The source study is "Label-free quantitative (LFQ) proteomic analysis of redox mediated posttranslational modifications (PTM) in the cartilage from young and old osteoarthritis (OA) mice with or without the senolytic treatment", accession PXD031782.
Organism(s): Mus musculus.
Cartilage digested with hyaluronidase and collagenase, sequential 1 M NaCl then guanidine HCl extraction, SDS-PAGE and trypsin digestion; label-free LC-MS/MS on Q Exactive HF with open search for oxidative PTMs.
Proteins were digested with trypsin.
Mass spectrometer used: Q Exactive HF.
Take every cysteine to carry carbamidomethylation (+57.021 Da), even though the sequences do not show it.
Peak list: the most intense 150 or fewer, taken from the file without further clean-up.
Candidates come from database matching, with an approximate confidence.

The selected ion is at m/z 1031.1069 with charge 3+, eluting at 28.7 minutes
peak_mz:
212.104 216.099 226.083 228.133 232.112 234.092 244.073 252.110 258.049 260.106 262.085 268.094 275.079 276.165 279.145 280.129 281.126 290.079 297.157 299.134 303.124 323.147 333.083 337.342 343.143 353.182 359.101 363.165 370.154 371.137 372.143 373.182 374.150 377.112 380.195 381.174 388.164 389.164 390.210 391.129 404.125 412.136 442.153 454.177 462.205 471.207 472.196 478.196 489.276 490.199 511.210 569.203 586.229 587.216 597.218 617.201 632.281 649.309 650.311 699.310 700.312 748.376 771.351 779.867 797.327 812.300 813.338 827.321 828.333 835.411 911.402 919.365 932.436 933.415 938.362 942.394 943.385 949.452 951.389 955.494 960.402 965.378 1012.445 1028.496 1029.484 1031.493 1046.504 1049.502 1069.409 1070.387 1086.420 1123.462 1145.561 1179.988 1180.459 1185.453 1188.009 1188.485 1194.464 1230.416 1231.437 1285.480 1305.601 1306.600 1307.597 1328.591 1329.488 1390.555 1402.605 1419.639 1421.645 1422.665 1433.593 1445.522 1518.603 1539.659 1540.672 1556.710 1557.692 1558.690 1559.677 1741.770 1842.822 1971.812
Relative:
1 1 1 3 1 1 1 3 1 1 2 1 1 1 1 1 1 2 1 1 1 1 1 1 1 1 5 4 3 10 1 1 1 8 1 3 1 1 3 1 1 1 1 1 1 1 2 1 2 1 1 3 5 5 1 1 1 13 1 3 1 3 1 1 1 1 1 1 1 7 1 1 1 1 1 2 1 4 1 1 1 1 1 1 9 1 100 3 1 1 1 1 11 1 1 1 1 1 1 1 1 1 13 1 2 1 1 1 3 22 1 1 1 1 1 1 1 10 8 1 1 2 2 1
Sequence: QVCTDINECETGQHNCVPNSVCVNTR, 99%
PTMs: only the fixed ones
Formula: C120H195N41O47S4
Theoretical neutral mass: 3090.3012 Da
Matched intensity: 81%
Order not fixed by the main ion series: Q1-V2, T4-I6, N7-E8, C9-E10, G12-Q13, T25-R26
Peak identities: 212.104 int(PN); 216.099 int(NT); 228.133 b2; 232.112 int(VC-CO); 234.092 int(CT-CO); 244.073 int(CT-H2O); 252.110 int(HN); 260.106 int(VC); 262.085 int(CT); 275.079 int(NC); 276.165 y2; 281.126 int(PNS-H2O); 290.079 int(EC); 299.134 int(PNS); 323.147 int(GQH); 359.101 int(CTD-H2O); 370.154 b3-H2O; 371.137 b3-NH3; 372.143 b3-NH3 iso1; 373.182 y3-NH3; 374.150 int(NCV); 377.112 int(CTD); 388.164 b3; 389.164 b3 iso1; 390.210 y3; 391.129 int(CET); 404.125 int(NEC); 412.136 int(HNC); 471.207 b4-H2O; 489.276 y4; 490.199 int(CTDI); 511.210 int(HNCV); 586.229 b5-H2O; 587.216 b5-NH3; 632.281 y5-NH3; 649.309 y5; 650.311 y5 iso1; 699.310 b6-H2O; 700.312 b6-H2O iso1; 748.376 y6; 835.411 y7; 932.436 y8-NH3; 942.394 b8-H2O; 943.385 b8-NH3; 949.452 y8; 960.402 b8; 1028.496 y9-H2O; 1029.484 y9-NH3; 1046.504 y9; 1145.561 y10; 1188.009 y20 2+; 1305.601 y11; 1306.600 y11 iso1; 1402.605 y12-NH3; 1419.639 y12; 1518.603 b13-NH3; 1539.659 y13-NH3; 1540.672 y13-NH3 iso1; 1556.710 y13; 1741.770 y15; 1842.822 y16